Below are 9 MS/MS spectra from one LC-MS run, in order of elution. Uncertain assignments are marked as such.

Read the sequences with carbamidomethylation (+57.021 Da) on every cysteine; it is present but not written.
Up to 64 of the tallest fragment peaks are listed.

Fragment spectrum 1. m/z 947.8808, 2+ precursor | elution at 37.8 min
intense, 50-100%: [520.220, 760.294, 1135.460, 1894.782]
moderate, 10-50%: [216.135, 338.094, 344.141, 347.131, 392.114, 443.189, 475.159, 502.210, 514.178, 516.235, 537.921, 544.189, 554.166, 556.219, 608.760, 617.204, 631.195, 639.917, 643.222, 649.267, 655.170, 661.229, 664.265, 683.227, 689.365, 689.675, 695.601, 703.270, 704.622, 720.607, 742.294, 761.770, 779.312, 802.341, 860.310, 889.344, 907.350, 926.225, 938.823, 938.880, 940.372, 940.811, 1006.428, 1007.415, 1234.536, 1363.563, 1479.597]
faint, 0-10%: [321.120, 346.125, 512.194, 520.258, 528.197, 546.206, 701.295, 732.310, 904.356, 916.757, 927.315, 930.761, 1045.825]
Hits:
- DATEDEVEVEEEEDEK	highly likely, 90%
Modifications: none
Calculated monoisotopic mass: 1893.7487 Da
Explained intensity: 47%
Matched peaks: DEV internal at 344.141, TED internal at 346.125, y(4)-H2O at 502.210, b(5)-H2O at 514.178, y(4) at 520.220, y(10)-H2O++ at 608.760, b(6)-H2O at 643.222, y(5) at 649.267, b(6) at 661.229, b(7)-H2O at 742.294, b(7) at 760.294, b(8) at 889.344, y(7) at 907.350, precursor-H2O++ at 938.880, y(8) at 1006.428, y(9) at 1135.460, y(10) at 1234.536, y(11) at 1363.563

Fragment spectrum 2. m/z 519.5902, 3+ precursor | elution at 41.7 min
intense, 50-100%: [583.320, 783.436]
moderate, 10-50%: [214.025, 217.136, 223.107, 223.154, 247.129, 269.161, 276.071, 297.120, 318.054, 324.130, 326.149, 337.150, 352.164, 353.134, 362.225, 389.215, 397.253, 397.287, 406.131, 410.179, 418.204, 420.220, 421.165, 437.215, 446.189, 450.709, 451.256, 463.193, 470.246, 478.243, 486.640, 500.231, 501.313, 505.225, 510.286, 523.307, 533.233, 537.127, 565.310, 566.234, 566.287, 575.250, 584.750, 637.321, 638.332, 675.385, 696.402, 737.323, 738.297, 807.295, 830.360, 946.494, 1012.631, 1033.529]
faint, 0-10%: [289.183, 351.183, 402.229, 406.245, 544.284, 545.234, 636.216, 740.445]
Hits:
- FSTSTSYSLGEHLK	highly likely, 90%
Modifications: none
Calculated monoisotopic mass: 1555.7518 Da
Explained intensity: 37%
Matched peaks: GEH internal at 324.130, y(3) at 397.253, LGEH internal at 437.215, y(5)-H2O at 565.310, y(5)-NH3 at 566.287, y(5) at 583.320, y(6) at 696.402, y(7) at 783.436, y(8) at 946.494, y(9) at 1033.529

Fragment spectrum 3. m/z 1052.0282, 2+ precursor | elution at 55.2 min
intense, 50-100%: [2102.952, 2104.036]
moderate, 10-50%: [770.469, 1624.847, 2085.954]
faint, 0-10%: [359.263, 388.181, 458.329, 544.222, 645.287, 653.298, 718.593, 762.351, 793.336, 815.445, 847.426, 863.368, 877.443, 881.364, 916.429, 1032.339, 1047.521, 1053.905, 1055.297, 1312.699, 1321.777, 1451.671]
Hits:
- YSVEPSQPMGQEPSQVVIK	highly likely, 90%
Modifications: none
Calculated monoisotopic mass: 2102.0354 Da
Explained intensity: 21%
Matched peaks: y(3) at 359.263, y(4) at 458.329, b(6)-H2O at 645.287, y(7) at 770.469, y(16)++ at 877.443, y(12) at 1312.699, y(15) at 1624.847

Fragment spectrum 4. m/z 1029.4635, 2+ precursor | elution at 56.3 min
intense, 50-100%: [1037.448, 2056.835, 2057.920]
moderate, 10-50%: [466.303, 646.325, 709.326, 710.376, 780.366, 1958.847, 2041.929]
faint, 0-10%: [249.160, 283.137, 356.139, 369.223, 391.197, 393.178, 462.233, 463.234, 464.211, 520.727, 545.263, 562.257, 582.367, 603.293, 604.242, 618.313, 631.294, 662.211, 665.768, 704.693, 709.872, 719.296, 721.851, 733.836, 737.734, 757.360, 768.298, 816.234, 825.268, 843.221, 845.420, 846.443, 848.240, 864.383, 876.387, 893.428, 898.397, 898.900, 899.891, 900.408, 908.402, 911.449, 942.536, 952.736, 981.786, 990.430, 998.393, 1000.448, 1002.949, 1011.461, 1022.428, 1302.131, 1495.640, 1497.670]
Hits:
- VYQATTEDLPCAFQDGSR	almost certain, 99%
Modifications: only the fixed ones
Calculated monoisotopic mass: 2056.9160 Da
Explained intensity: 47%
Matched peaks: b(3) at 391.197, b(4) at 462.233, YQAT internal at 464.211, b(5)-H2O at 545.263, y(5) at 562.257, b(6)-H2O at 646.325, y(6) at 709.326, y(7) at 780.366, y(16)++ at 898.397, y(16)++ isotope at 898.900, b(8) at 908.402, y(9) at 1037.448, y(13) at 1495.640, y(17) at 1958.847, precursor at 2057.920

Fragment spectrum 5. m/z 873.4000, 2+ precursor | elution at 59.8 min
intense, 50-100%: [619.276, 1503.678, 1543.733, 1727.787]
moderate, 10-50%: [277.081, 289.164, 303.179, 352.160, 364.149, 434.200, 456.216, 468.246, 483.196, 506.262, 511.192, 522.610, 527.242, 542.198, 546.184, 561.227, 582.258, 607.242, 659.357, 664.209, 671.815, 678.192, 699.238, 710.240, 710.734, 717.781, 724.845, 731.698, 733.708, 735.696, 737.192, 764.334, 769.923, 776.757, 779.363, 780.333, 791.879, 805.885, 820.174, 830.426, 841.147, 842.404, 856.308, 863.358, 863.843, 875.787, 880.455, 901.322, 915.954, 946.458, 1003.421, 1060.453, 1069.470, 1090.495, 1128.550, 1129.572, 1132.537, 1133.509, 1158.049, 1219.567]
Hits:
- DSPNLSADCCPLLAGR	highly likely, 90%
Modifications: only the fixed ones
Calculated monoisotopic mass: 1744.7873 Da
Explained intensity: 19%
Matched peaks: y(3) at 303.179, b(5) at 527.242, y(8) at 946.458, y(10) at 1132.537, y(11) at 1219.567, y(14) at 1543.733

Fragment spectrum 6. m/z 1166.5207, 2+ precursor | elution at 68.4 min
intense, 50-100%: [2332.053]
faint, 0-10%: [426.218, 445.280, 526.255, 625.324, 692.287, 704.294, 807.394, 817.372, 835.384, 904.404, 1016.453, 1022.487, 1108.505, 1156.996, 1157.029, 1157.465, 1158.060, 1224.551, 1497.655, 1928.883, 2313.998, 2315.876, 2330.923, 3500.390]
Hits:
- VDSTSMTISWDSPDGQVTSYR	highly likely, 90%
Modifications: none
Calculated monoisotopic mass: 2331.0325 Da
Explained intensity: 20%
Matched peaks: y(4) at 526.255, y(5) at 625.324, b(7)-H2O at 704.294, a(8) at 807.394, b(8)-H2O at 817.372, b(8) at 835.384, b(9)-H2O at 904.404, y(9) at 1022.487, b(10) at 1108.505, y(11) at 1224.551, y(13) at 1497.655

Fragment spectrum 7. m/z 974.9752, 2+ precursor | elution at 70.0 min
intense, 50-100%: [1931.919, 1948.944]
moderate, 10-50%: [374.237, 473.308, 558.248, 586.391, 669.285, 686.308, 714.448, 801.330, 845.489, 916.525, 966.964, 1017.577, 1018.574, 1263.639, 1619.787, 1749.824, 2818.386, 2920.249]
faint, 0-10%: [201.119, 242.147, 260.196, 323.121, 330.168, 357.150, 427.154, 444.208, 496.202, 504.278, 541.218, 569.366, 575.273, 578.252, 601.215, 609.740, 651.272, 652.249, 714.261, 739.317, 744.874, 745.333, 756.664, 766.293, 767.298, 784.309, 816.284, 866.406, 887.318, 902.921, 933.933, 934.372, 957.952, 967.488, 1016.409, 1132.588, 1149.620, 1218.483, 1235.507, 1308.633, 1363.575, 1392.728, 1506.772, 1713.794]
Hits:
- SLENNQDMTAMQIVNLK	almost certain, 99%
Modifications: none
Calculated monoisotopic mass: 1947.9394 Da
Explained intensity: 61%
Matched peaks: QI internal at 242.147, y(2) at 260.196, b(3) at 330.168, NNQ internal at 357.150, y(3) at 374.237, b(4) at 444.208, y(4) at 473.308, b(5)-NH3 at 541.218, b(5) at 558.248, y(5)-NH3 at 569.366, y(5) at 586.391, b(6)-NH3 at 669.285, b(6) at 686.308, y(6) at 714.448, b(7)-NH3 at 784.309, b(7) at 801.330, y(7) at 845.489, y(15)-NH3++ at 866.406, y(8) at 916.525, b(9)-NH3 at 1016.409, y(9) at 1017.577, b(11)-NH3 at 1218.483, b(11) at 1235.507, y(11) at 1263.639, b(12) at 1363.575, y(14) at 1619.787, precursor at 1948.944

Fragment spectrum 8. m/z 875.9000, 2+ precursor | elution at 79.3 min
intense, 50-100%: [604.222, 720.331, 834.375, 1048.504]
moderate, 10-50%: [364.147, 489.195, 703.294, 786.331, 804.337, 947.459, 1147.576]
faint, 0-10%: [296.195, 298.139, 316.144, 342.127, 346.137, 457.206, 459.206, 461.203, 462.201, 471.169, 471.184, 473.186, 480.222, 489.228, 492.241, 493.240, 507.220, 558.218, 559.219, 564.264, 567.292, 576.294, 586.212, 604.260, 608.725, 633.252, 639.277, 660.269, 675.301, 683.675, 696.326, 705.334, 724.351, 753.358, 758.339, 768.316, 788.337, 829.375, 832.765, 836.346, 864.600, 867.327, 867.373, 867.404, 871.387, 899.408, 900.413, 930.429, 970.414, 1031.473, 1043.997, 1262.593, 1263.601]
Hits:
- (-17.03)-QETFDVTLNPMETSR	almost certain, 99%
Modifications: cyclisation to pyroglutamate on the N-terminus
Calculated monoisotopic mass: 1749.7880 Da
Explained intensity: 83%
Matched peaks: b(3) at 342.127, TFD-H2O internal at 346.137, TFD internal at 364.147, a(4) at 461.203, b(4)-H2O at 471.184, b(4) at 489.195, y(4) at 492.241, b(5)-H2O at 586.212, b(5) at 604.222, y(12)-H2O++ at 696.326, b(6) at 703.294, y(12)++ at 705.334, y(6) at 720.331, b(7)-H2O at 786.331, b(7) at 804.337, y(7) at 834.375, precursor-NH3++ at 867.373, b(8)-H2O at 899.408, y(8)-NH3 at 930.429, y(8) at 947.459, b(9) at 1031.473, y(9) at 1048.504, y(10) at 1147.576, y(11) at 1262.593, y(11) isotope at 1263.601

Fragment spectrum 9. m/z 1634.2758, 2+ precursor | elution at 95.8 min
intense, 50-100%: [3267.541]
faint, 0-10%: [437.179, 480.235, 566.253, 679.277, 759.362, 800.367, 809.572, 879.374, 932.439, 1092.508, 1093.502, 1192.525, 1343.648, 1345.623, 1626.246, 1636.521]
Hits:
- AAVSDQLDNTYTTALLSYTFTLAQNQDM(+15.99)R	about even, 60%
Matched peaks: y(3) at 437.179, y(5) at 679.277, b(8) at 800.367, y(9) at 1092.508, precursor at 3267.541

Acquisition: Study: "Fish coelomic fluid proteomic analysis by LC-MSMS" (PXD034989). Enzymatic digestion was performed using trypsin. Which instrument? timsTOF Pro.